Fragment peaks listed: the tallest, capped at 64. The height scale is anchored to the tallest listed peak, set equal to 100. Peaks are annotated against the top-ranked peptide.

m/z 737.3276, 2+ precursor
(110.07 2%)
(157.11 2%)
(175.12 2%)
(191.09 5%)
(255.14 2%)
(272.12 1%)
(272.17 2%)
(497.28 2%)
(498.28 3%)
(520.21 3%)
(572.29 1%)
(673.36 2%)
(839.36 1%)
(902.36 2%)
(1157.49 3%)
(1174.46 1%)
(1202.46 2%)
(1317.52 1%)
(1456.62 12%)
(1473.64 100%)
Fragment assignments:
precursor 1473.64
y10 1157.49
b9^2+ 520.21
y2 272.17
y1-18 157.11
y2-17 255.14
b10 1202.46
imm(H) 110.07
b8 902.36
y1 175.12
y11 1317.52
y4 572.29
Candidate: RC[Carbamidomethyl]PAC[Carbamidomethyl]GAEHYPR, 0.90
Mass error: +0.3 ppm

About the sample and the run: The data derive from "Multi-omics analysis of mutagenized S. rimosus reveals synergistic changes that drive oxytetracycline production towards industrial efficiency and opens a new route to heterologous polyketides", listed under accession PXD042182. Origin (species): Streptomyces rimosus subsp. rimosus. Sample conditions: material: cells. Protease: trypsin. Acquired on Q Exactive HF. Fragment peaks have been charge-reduced to 1+ wherever their charge could be determined.